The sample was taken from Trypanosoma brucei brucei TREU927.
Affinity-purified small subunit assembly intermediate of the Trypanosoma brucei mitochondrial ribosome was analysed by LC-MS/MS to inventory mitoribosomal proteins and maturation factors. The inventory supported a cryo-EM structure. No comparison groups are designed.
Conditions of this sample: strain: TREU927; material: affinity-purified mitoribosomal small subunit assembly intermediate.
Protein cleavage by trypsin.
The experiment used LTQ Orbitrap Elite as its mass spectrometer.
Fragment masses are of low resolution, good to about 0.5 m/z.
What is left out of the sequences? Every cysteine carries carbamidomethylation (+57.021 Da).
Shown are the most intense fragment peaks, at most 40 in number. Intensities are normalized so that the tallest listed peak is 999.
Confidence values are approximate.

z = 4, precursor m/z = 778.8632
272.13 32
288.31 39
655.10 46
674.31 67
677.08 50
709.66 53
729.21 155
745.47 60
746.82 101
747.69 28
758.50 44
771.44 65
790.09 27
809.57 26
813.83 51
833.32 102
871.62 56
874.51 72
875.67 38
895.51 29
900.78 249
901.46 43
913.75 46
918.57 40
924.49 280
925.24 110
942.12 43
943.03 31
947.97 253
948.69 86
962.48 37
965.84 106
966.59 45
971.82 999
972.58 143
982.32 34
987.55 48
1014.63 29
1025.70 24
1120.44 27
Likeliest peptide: SLAAASDAGMGDRDLASVVHYIEAGEAELR + a calcium ion in place of two protons (+37.947 Da) (site open) - high
Source protein: Dehydrogenase-like protein (Tb03.27F10.410, Q57WY0) | Location: 293-322
Peak assignments:
272.13 32 b3
288.31 39 y2
655.10 46 n/a
674.31 67 y6
677.08 50 n/a
709.66 53 n/a
729.21 155 n/a
745.47 60 y7
746.82 101 y20+++
747.69 28 n/a
758.50 44 n/a
771.44 65 n/a
790.09 27 n/a
809.57 26 n/a
813.83 51 n/a
833.32 102 y23+++
871.62 56 n/a
874.51 72 y8
875.67 38 y8 13C
895.51 29 n/a
900.78 249 y25+++
901.46 43 n/a
913.75 46 b19++
918.57 40 n/a
924.49 280 y26+++
925.24 110 n/a
942.12 43 n/a
943.03 31 n/a
947.97 253 y27+++
948.69 86 n/a
962.48 37 n/a
965.84 106 y28-H2O+++ or y28-NH3+++
966.59 45 n/a
971.82 999 y28+++
972.58 143 n/a
982.32 34 n/a
987.55 48 y9
1014.63 29 y18++
1025.70 24 n/a
1120.44 27 n/a